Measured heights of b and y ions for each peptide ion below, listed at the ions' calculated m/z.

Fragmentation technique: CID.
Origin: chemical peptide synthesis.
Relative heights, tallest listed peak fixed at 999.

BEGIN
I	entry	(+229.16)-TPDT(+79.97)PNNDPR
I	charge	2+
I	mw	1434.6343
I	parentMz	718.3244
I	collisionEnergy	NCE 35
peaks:
272.17; 999 <y2>
331.22; 70 <b1>
387.20; 10 <y3>
501.24; 20 <y4>
543.30; 200 <b3>
615.28; 10 <y5>
712.34; 90 <y6>
724.31; 30 <b4>
893.35; 40 <y7>
935.41; 20 <b6>
1008.38; 10 <y8>
1049.45; 30 <b7>
1105.43; 50 <y9>
1164.48; 939 <b8>
END

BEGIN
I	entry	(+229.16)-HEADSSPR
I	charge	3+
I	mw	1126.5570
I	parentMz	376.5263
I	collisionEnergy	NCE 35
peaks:
175.12; 101 <y1>
180.11; 40 <y3(2+)>
184.12; 121 <b1(2+)>
223.62; 20 <y4(2+)>
248.64; 717 <b2(2+)>
272.17; 202 <y2>
281.14; 71 <y5(2+)>
284.16; 999 <b3(2+)>
341.67; 747 <b4(2+)>
359.20; 908 <y3>
385.19; 61 <b5(2+)>
428.70; 50 <b6(2+)>
446.24; 555 <y4>
477.23; 40 <b7(2+)>
496.27; 212 <b2>
561.26; 696 <y5>
567.31; 61 <b3>
632.30; 121 <y6>
682.34; 10 <b4>
END

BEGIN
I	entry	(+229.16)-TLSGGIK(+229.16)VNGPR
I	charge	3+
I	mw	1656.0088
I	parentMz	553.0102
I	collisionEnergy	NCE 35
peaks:
175.12; 130 <y1>
272.17; 70 <y2>
329.19; 100 <y3>
331.22; 180 <b1>
443.24; 120 <y4>
444.30; 170 <b2>
450.28; 150 <y6(2+)>
506.83; 20 <y7(2+)>
531.33; 380 <b3>
535.34; 190 <y8(2+)>
542.30; 230 <y5>
558.36; 410 <b7(2+)>
563.85; 160 <y9(2+)>
588.36; 100 <b4>
607.90; 999 <b8(2+)>
645.38; 240 <b5>
663.91; 859 <y11(2+)>
664.92; 709 <b9(2+)>
693.43; 789 <b10(2+)>
741.96; 909 <b11(2+)>
758.46; 120 <b6>
899.56; 30 <y6>
1126.69; 20 <y9>
1213.72; 10 <y10>
1214.79; 20 <b8>
1326.81; 10 <y11>
END

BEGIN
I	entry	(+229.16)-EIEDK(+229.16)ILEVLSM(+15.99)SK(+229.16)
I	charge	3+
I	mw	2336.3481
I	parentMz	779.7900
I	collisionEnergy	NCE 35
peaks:
359.21; 38 <b1>
376.28; 77 <y1>
463.31; 154 <y2>
537.32; 154 <b5(2+)>
593.86; 269 <b6(2+)>
601.34; 77 <b3>
610.34; 77 <y3>
650.40; 384 <b7(2+)>
697.38; 269 <y4>
714.92; 999 <b8(2+)>
716.37; 423 <b4>
764.46; 346 <b9(2+)>
810.46; 154 <y5>
811.50; 461 <y10(2+)>
821.00; 884 <b10(2+)>
864.51; 230 <b11(2+)>
909.53; 115 <y6>
938.03; 38 <b12(2+)>
981.55; 38 <b13(2+)>
990.08; 38 <y13(2+)>
1038.57; 77 <y7>
1151.65; 38 <y8>
END

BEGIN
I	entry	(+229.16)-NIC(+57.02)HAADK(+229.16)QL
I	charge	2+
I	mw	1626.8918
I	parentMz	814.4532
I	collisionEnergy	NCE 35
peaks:
344.21; 140 <b1>
457.30; 150 <b2>
506.25; 10 <b7(2+)>
586.31; 20 <y8(2+)>
617.33; 989 <b3>
642.85; 10 <y9(2+)>
684.88; 230 <b8(2+)>
732.45; 130 <y4>
748.91; 579 <b9(2+)>
754.39; 210 <b4>
803.48; 140 <y5>
825.42; 120 <b5>
874.52; 230 <y6>
896.46; 100 <b6>
1011.49; 999 <b7>
1171.61; 230 <y8>
1284.69; 90 <y9>
END

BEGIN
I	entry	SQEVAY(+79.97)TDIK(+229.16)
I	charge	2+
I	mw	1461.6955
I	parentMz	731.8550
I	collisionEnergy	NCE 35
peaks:
216.10; 70 <b2>
345.14; 200 <b3>
376.28; 470 <y1>
444.21; 190 <b4>
474.74; 10 <y5(2+)>
489.36; 240 <y2>
510.25; 60 <y6(2+)>
515.25; 120 <b5>
559.79; 80 <y7(2+)>
604.39; 210 <y3>
624.31; 130 <y8(2+)>
688.34; 60 <y9(2+)>
705.43; 609 <y4>
758.28; 180 <b6>
859.32; 80 <b7>
948.46; 470 <y5>
974.35; 130 <b8>
1019.50; 999 <y6>
1087.43; 230 <b9>
1118.57; 300 <y7>
1247.61; 50 <y8>
END

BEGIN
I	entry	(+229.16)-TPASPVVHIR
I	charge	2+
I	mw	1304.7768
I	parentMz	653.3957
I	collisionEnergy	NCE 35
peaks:
288.20; 40 <y2>
331.22; 380 <b1>
404.25; 10 <y7(2+)>
425.26; 30 <y3>
439.76; 20 <y8(2+)>
488.29; 100 <y9(2+)>
499.31; 260 <b3>
509.80; 150 <b8(2+)>
524.33; 70 <y4>
566.34; 130 <b9(2+)>
586.34; 100 <b4>
623.40; 240 <y5>
683.39; 20 <b5>
720.45; 120 <y6>
782.46; 70 <b6>
807.48; 70 <y7>
878.52; 20 <y8>
881.53; 160 <b7>
975.57; 999 <y9>
1018.59; 250 <b8>
1131.67; 110 <b9>
END

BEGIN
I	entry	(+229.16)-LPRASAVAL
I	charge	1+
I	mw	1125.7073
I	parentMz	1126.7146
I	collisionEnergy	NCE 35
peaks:
343.25; 110 <b1>
531.31; 40 <y6>
596.41; 150 <b3>
667.45; 40 <b4>
687.41; 210 <y7>
754.48; 60 <b5>
784.47; 380 <y8>
825.51; 90 <b6>
924.58; 150 <b7>
995.62; 999 <b8>
END